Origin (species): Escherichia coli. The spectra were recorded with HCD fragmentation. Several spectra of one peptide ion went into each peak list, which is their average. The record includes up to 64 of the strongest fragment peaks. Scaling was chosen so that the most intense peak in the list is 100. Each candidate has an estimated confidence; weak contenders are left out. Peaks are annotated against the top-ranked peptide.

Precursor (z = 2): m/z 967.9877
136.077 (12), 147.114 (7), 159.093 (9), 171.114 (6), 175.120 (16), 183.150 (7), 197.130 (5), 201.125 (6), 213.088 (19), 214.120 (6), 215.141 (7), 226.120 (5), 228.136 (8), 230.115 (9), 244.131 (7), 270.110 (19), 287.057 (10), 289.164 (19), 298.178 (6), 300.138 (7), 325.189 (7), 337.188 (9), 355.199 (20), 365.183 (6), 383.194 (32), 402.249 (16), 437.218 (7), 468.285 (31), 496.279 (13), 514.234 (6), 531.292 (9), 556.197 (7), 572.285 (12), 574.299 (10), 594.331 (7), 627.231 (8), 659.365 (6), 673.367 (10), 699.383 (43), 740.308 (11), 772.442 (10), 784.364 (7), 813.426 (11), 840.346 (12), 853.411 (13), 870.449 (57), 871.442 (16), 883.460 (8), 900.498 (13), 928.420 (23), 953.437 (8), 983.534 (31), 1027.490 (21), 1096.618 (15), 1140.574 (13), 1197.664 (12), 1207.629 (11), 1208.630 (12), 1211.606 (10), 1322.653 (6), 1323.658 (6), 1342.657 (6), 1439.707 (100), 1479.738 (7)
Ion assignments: 175.120 y1 +R; 572.285 y4 +YFS; 784.364 y6 +PD; 928.420 y8 +GS; 1027.490 y9 +V; 1140.574 y10 +I; 1211.606 y11 +A; 1342.657 y12 +M; 1439.707 y13 +P; 171.114 b2 +IG; 383.194 b4 +PD; 496.279 b5 +I; 365.183 b4-H2O; 355.199 a4; 468.285 a5; 226.120 internal VGS-H2O; 244.131 internal VGS; 270.110 internal GPD; 300.138 internal PMA; 136.077 immonium Y
Interpretation: IGPDIPMAIVGSPDYFSR
How sure: near certain, 99%
Monoisotopic mass: 1933.9608 Da
Matched intensity: 41%
Order taken from the database: I1-G2, P3-D4, G11-S12, P13-D14, Y15-S17